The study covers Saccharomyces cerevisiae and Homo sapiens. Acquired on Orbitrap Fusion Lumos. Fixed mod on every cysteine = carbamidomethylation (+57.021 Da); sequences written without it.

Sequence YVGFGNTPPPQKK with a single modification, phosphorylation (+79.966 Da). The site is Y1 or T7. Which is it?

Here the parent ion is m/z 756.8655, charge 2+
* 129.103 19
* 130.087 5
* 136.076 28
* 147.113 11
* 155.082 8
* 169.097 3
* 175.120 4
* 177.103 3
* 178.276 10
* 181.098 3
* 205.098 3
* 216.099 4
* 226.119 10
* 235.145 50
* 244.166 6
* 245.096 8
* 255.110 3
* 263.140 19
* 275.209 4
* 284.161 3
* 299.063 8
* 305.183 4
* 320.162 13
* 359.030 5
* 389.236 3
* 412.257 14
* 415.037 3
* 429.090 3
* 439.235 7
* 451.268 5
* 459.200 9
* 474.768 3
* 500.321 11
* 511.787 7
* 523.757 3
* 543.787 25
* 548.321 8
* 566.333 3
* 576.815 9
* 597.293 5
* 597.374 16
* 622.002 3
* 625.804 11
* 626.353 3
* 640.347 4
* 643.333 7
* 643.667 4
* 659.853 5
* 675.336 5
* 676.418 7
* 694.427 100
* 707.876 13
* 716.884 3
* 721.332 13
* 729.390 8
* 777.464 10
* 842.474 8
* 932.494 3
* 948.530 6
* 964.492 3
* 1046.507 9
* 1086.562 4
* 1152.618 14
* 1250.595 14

b2 at 263.140, b3 at 320.162 and y11 at 1250.595 can be matched with the modification on T7, but not with it on Y1. The answer is T7, corresponding to YVGFGNT(ph)PPPQKK.

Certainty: 0.99
Peaks accounted for: {"y1": 147.11, "y2": 275.21, "y4": 500.32, "y5": 597.37, "y6": 694.43, "y9": 1046.51, "y9 2+": 523.76, "y10 2+": 597.29, "y11": 1250.60, "y11 2+": 625.80, "y12 2+": 675.34, "b2": 263.14, "b3": 320.16, "y1-H2O": 129.10, "y1-NH3": 130.09, "y7-H3PO4": 777.46, "y7-H3PO4 2+": 389.24, "y9-H3PO4": 948.53, "y9-H3PO4 2+": 474.77, "y11-H3PO4": 1152.62, "y11-H3PO4 2+": 576.82, "y12-H3PO4 2+": 626.35, "b7-H3PO4": 721.33, "a2": 235.15, "precursor-H3PO4 2+": 707.88, "int. GF-CO": 177.10, "int. GF": 205.10, "int. PQ": 226.12, "int. PPQK": 451.27, "int. PPPQK": 548.32, "Imm-Y": 136.08}